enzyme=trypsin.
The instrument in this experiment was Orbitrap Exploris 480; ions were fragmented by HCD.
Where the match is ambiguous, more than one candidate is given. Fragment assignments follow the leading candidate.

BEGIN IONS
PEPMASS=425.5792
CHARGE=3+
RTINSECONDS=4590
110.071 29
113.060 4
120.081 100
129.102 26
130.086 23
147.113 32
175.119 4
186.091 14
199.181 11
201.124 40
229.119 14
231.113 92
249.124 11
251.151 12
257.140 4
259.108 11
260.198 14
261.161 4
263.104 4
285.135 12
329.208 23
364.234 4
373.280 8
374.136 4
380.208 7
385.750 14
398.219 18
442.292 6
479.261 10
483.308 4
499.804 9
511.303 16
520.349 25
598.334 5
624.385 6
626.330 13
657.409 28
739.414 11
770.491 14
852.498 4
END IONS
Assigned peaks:
* 110.071 = immonium H
* 120.081 = immonium F
* 129.102 = y1-18
* 130.086 = y1-17
* 147.113 = y1
* 201.124 = int(DL-28)
* 229.119 = int(DL)
* 249.124 = a2
* 251.151 = int(LH)
* 257.140 = int(HF-28)
* 259.108 = b2-18
* 260.198 = y2
* 261.161 = int(FL)
* 263.104 = int(FD)
* 285.135 = int(HF)
* 329.208 = y5^2+
* 364.234 = int(LLH)
* 373.280 = y3
* 374.136 = b3-18
* 385.750 = y6^2+
* 398.219 = int(LHF)
* 442.292 = y7^2+
* 479.261 = int(DLLH)
* 499.804 = y8^2+
* 511.303 = int(LLHF)
* 520.349 = y4
* 657.409 = y5
* 770.491 = y6
Top candidate: EFDLLHFLLK
Estimated probability: 90%
Molecular formula: C63H95N13O15
Precursor error: +6.8 ppm
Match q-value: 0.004
Observed mass: 1273.716 Da
Residues whose order the peaks leave open: E1-F2